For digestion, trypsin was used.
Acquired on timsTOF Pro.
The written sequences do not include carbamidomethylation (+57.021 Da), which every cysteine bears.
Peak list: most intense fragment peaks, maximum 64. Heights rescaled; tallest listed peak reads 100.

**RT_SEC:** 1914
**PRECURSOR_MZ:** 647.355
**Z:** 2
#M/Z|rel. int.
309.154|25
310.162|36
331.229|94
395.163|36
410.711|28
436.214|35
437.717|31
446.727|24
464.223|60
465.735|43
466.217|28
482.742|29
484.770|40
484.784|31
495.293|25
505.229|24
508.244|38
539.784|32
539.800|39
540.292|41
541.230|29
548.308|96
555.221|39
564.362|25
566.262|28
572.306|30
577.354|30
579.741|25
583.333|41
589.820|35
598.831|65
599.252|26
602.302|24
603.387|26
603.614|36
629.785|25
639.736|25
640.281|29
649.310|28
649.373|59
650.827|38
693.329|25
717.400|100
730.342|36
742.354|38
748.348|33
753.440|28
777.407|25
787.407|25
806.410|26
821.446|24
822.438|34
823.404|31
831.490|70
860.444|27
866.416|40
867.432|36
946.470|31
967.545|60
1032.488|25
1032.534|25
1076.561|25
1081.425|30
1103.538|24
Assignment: PTQHLDISALAK, very strong
Modified residues: none | Calculated monoisotopic mass: 1292.7089 Da | Explained intensity: 31% | Bond coverage: 8 of 11 | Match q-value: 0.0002 | Specificity: one end was not made by the enzyme
Ion assignments: b3-H2O (309.154) | y3 (331.229) | b8-H2O++ (437.717) | b8++ (446.727) | b4 (464.223) | y10-NH3++ (539.800) | y10++ (548.308) | y11-H2O++ (589.820) | y11++ (598.831) | y7 (717.400) | b7-H2O (787.407) | b9-NH3 (946.470) | y9 (967.545) | b10 (1076.561)